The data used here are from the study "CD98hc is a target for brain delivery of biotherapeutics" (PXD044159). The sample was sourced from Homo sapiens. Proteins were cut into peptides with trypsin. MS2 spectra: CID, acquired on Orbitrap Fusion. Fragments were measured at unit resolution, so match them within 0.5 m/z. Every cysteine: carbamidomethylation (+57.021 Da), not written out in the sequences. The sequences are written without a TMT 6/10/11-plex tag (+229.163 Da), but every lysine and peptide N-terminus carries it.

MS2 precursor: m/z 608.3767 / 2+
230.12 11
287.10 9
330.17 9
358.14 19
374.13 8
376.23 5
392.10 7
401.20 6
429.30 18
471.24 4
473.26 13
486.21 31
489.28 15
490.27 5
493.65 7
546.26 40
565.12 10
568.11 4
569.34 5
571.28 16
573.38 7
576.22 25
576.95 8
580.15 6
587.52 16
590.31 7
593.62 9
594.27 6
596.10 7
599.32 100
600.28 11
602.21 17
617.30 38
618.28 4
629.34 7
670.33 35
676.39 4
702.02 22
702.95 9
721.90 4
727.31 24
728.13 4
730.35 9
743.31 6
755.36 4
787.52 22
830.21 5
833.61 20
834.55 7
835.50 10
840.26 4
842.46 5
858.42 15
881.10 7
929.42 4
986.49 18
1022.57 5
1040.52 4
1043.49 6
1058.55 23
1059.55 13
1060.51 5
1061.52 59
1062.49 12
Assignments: 376.23 is y1 | 489.28 is y2 | 617.30 is y3 | 401.20 is y5 2+ | 858.42 is y6 | 358.14 is b1 | 727.31 is b5 | 471.24 is y2-H2O | 330.17 is a1 | 571.28 is a4 | 490.27 is y2 M+1 | 618.28 is y3 M+1 | 728.13 is b5 M+1
Candidate peptides: {"QGPSQLK": "55%", "GATNPGLK": "5%"}
More than one sequence is compatible with the scan.